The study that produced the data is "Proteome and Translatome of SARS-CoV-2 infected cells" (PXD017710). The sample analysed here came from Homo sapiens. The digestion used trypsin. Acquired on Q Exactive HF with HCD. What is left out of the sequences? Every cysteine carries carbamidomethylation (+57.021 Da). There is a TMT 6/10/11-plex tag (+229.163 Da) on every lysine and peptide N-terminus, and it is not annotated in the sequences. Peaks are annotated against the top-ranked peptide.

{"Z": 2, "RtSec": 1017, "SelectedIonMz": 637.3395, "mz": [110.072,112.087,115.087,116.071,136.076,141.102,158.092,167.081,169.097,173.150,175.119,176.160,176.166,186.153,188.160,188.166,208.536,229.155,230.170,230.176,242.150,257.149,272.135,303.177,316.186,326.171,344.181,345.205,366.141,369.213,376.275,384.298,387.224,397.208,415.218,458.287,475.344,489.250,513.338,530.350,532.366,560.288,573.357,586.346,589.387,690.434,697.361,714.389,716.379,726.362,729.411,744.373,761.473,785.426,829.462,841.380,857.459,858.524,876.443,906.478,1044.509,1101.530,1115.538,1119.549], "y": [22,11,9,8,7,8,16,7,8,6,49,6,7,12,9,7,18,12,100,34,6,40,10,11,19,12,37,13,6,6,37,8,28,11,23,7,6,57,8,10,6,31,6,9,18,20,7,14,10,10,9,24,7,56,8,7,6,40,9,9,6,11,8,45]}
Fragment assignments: 175.12 -> y1+ | 714.39 -> y6+ | 785.43 -> y7+ | 489.25 -> b3+ | 560.29 -> b4+ | 744.37 -> b6+ | 857.46 -> b7+ | 158.09 -> y1-NH3+ | 272.14 -> y2-NH3+ | 697.36 -> y6-NH3+ | 726.36 -> b6-H2O+ | 716.38 -> a6+ | 829.46 -> a7+ | 369.21 -> internal APSL | 112.09 -> imm R-NH3 | 230.17 -> cleaved tag
Possible identities:
1) GSDAPSLQNR, 99%
Molecular formula: C49[13C]4H89N16[15N]O19
Precursor error: +1.5 ppm
Bond coverage: 5 of 9
Taxon: Homo sapiens
Residues whose order the peaks leave open: G1-D3, P5-S6, Q8-N9